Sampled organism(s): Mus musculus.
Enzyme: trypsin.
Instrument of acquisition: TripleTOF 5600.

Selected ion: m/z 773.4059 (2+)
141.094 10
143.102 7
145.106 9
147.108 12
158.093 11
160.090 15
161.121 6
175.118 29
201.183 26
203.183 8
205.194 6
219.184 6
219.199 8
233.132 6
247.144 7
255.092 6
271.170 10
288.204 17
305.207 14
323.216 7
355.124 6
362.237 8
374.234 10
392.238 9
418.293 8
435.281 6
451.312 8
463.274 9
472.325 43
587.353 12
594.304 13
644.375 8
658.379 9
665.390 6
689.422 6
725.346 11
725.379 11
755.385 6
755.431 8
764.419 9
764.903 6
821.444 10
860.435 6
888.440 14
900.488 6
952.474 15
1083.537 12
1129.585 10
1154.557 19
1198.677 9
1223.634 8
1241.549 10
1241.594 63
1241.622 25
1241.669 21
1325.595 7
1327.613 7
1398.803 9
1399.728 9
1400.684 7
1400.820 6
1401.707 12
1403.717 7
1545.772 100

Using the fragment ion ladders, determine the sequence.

The precursor at m/z 773.4059 with charge 2+ has a neutral mass of 1544.797 Da.

y ladder from the C-terminus, baseline water + proton = 19.018:
y1 175.118: +156.100 = R
y2 288.204: +113.086 = L/I
y ion 658.379: +370.175 = residues not identified by this step
y ion 821.444: +163.065 = Y
y ion 952.474: +131.030 = M
y ion 1154.557: +202.083 = possibly A + M, or T + T
MH+ - last y ion: 391.25 = S with the terminal +304.21

From a start of one proton (1.007), the b ions read from the N-terminal end:
b1 392.238: +391.231 = S with the terminal +304.21
b2 463.274: +71.036 = A
b4 725.346: +262.072 = possibly D + M(+15.99), or M + M

From b 463.274, y 952.474 and the neutral mass: 131.06 = M

From these steps alone: (itraq8)-SAMMY(370.175 Da)LR. L = Leu or Ile.

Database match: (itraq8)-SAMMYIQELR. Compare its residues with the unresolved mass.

370.175: IQE, 370.185 by calculation
Whole peptide: calculated 1544.800 Da, measured 1544.797.

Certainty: 99%
Ion assignments: 158.093 (y1-17), 175.118 (y1), 271.170 (y2-17), 288.204 (y2), 392.238 (b1), 435.281 (a2), 463.274 (b2), 658.379 (y5), 725.346 (b4), 764.903 (p-17^2), 821.444 (y6), 888.440 (b5), 952.474 (y7), 1083.537 (y8), 1129.585 (b7), 1154.557 (y9), 1241.594 (b8-17)